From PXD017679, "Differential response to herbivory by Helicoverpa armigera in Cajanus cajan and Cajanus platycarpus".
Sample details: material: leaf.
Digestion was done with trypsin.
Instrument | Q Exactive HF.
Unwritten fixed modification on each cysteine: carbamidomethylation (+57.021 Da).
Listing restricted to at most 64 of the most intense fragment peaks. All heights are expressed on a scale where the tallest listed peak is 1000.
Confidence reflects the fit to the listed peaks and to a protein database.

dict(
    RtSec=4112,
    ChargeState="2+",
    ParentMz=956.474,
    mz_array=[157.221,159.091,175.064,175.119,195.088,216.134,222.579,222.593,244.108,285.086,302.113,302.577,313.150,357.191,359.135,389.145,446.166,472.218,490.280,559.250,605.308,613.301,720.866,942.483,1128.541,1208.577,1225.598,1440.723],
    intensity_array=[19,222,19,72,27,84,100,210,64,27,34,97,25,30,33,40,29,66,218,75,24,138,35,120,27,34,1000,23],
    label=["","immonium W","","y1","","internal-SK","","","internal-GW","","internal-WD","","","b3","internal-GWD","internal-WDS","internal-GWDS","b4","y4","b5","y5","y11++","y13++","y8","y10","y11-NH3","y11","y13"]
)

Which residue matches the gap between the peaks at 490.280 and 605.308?
The spacing of 115.028 matches aspartate (D), whose residue mass is 115.027.

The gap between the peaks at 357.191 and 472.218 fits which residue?
The residue matching the gap of 115.027 is aspartate (D), residue mass 115.027.

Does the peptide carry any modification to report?
The answer is no.

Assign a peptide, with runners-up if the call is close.
LGWDSKPGESHLDAMLR [almost certain, 99%]

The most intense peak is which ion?
For m/z 1225.598, the assignment is y11: the last 11 residues (PGESHLDAMLR), charge 1+.

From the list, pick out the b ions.
b3, b4 and b5.